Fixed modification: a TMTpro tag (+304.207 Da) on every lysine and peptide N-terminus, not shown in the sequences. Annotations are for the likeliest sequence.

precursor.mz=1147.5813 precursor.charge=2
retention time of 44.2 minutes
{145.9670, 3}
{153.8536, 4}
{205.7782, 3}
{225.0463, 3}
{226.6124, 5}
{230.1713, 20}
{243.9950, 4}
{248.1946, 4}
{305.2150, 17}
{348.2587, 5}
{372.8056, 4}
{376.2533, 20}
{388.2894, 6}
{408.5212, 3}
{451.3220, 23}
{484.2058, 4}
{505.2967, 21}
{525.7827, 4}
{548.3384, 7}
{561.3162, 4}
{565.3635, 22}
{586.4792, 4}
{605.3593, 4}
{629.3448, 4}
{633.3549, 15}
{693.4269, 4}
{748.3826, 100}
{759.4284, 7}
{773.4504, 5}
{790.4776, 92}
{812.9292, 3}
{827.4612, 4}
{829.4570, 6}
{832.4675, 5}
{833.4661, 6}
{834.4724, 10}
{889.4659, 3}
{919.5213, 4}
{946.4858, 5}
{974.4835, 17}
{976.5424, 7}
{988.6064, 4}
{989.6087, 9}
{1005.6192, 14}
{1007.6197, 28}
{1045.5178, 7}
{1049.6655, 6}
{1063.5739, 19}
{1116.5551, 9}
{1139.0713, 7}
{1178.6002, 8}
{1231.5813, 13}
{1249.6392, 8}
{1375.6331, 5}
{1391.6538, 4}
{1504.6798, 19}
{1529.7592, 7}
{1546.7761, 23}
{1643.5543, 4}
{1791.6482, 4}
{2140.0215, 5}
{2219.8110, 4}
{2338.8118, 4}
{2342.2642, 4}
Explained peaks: {"cleaved tag": 305.2150, "a1": 348.2587, "b1": 376.2533, "y1": 451.3220, "PEAAD internal": 484.2058, "b2": 505.2967, "y2-NH3": 548.3384, "y2": 565.3635, "a3": 605.3593, "b3": 633.3549, "y3": 693.4269, "b4": 748.3826, "y4-NH3": 773.4504, "y4": 790.4776, "y5": 919.5213, "a6": 946.4858, "b6": 974.4835, "y6": 976.5424, "b7": 1045.5178, "y7": 1063.5739, "b8": 1116.5551, "parent-NH3^2": 1139.0713, "y8": 1178.6002, "b9": 1231.5813, "y9": 1249.6392, "b11": 1375.6331, "b12": 1504.6798, "y12-NH3": 1529.7592, "y12": 1546.7761}
Peptide candidates:
1. AEQDPEAADSGEPQNK: firm
Modified residues: only the fixed ones; Calculated mass: 2293.1319 Da; Precursor mass error: +7.0 ppm; Share of listed intensity explained: 71%; Cleavages seen: 14 of 15; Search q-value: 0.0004; Protein: Telomeric repeat-binding factor 2-interacting protein 1 (Terf2ip, Q91VL8); Residues: 210-225; Species: Mus musculus; Observed mass: 2293.148 Da; Order not shown by the fragments: P5-E6

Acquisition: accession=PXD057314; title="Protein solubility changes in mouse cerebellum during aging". Organism: Mus musculus. Tissue fractions separated on short gels, in-gel trypsin digestion, TMT 18-plex labelling, pooling, basic pH RP offline fractionation, then nano C18 RP LC-MS/MS (90 min) on Orbitrap Exploris 480 in data-dependent HCD mode. Sample conditions: run type: fraction series; material: cerebellum; fraction: 20. Cleaved with trypsin. Spectra from Orbitrap Exploris 480, fragmentation method HCD.